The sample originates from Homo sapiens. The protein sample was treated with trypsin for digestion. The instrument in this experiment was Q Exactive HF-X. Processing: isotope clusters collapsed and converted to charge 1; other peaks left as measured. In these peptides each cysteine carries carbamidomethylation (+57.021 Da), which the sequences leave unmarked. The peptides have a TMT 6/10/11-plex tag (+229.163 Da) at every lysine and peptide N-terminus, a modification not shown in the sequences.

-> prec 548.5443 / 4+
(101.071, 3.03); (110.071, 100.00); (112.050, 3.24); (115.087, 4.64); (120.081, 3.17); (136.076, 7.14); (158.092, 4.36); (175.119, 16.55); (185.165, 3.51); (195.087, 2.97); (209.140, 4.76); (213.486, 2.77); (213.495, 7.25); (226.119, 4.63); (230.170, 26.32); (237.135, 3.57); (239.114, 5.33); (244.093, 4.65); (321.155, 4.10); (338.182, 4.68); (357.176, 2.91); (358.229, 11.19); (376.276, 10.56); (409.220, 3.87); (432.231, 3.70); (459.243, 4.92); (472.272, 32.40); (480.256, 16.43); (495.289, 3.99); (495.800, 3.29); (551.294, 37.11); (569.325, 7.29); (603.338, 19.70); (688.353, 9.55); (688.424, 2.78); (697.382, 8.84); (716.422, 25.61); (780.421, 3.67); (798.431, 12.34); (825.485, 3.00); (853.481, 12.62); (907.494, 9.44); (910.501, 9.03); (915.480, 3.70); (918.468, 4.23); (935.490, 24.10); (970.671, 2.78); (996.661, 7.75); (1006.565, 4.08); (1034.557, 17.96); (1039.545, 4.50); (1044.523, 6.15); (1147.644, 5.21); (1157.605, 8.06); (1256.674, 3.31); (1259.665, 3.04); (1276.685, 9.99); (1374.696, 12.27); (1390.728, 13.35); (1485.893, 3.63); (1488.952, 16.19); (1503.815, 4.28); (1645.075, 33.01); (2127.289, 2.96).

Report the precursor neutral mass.
Taking the proton mass 1.00728 off the m/z and then multiplying by 4 gives 2190.148 Da.

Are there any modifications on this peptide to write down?
None to report.

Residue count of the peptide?
It has 17 residues.

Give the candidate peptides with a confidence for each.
{"QNPQTHVIENLHAAAYR": 0.99}

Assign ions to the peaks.
Q immonium = 101.071 | H immonium = 110.071 | Y immonium = 136.076 | y1-NH3 = 158.092 | y1 = 175.119 | internal HV-CO = 209.140 | internal PQ = 226.119 | cleaved tag = 230.170 | internal HV = 237.135 | internal TH = 239.114 | internal EN = 244.093 | y2-NH3 = 321.155 | y2 = 338.182 | internal IEN = 357.176 | b1 = 358.229 | y3 = 409.220 | b6-H2O²⁺ = 459.243 | b2 = 472.272 | y4 = 480.256 | y5 = 551.294 | b3 = 569.325 | y6 = 688.353 | b4 = 697.382 | b5-H2O = 780.421 | b5 = 798.431 | a6 = 907.494 | y8 = 915.480 | b6-NH3 = 918.468 | b6 = 935.490 | a7 = 1006.565 | b7 = 1034.557 | y9 = 1044.523 | b8 = 1147.644 | y10 = 1157.605 | y11 = 1256.674 | b9-NH3 = 1259.665 | b9 = 1276.685 | b10 = 1390.728 | b11 = 1503.815

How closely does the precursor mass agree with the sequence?
The calculated m/z is 548.5447, so the error is -0.7 ppm.